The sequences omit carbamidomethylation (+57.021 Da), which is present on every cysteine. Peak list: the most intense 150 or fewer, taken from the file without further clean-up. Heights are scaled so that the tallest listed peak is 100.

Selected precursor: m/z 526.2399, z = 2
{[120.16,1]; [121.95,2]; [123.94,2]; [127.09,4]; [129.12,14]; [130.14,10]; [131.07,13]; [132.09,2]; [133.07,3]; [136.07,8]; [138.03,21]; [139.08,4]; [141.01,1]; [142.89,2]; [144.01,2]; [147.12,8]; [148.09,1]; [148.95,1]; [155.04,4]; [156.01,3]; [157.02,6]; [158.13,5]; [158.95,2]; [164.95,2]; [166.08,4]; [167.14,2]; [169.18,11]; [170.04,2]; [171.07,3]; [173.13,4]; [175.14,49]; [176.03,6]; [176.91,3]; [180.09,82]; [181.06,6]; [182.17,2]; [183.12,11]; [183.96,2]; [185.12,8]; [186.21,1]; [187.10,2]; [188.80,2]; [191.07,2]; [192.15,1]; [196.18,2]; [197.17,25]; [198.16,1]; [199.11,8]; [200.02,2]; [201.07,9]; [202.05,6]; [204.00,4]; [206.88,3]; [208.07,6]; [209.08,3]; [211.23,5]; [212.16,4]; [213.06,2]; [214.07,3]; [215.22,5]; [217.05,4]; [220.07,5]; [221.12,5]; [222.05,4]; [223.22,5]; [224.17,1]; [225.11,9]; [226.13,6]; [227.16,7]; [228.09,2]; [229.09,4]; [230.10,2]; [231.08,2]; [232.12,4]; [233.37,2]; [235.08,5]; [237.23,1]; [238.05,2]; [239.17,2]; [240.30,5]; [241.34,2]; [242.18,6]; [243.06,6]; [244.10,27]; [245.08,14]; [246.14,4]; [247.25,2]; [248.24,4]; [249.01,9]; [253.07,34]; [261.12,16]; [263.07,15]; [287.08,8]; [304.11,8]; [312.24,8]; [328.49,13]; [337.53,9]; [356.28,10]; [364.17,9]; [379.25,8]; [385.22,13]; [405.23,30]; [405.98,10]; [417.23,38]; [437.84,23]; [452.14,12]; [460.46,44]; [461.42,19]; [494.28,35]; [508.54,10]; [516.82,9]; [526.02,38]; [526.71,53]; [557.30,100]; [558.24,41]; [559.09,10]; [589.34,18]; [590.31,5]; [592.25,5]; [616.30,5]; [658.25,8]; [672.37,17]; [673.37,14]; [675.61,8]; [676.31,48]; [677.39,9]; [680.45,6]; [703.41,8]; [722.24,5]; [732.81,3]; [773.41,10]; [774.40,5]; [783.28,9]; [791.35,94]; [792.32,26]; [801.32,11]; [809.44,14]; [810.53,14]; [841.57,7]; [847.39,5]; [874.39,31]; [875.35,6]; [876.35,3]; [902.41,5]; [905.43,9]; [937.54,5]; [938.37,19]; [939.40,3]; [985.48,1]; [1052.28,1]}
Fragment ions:
ion	m/z
y1 +R	175.14
y2 +E	304.11
y3 +L	417.23
y5 +GD	589.34
y6 +S	676.31
y7 +D	791.35
y8 +M[Oxidation]	938.37
b2 +IM[Oxidation]	261.12
y6-H2O	658.25
y5 13C	590.31
y6 13C	677.39
y7 13C	792.32
y8 13C	939.40
Suggested sequence: IM[Oxidation]DSGDLER
Assignment confidence: 99%
PTMs: oxidation on M2; Chemical formula: C41H70N12O18S; Theoretical neutral mass: 1050.4652 Da; Precursor error: +0.1 ppm; Intensity explained: 21%; Backbone bonds with an ion: 7 of 8; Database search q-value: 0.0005; Measured neutral mass: 1050.465 Da

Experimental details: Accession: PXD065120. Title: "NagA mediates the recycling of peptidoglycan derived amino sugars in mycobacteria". The sample was sourced from Mycolicibacterium smegmatis. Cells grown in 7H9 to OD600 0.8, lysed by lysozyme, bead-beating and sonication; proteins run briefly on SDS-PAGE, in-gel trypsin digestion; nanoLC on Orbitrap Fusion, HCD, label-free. Conditions of this sample: material: whole cells; medium: Middlebrook 7H9; time: mid-exponential phase (OD600 0.8); genotype: nagA deletion mutant. Proteolysis: trypsin. Mass spectrometer: Orbitrap Fusion. Fragment masses are of low resolution, good to about 0.5 m/z.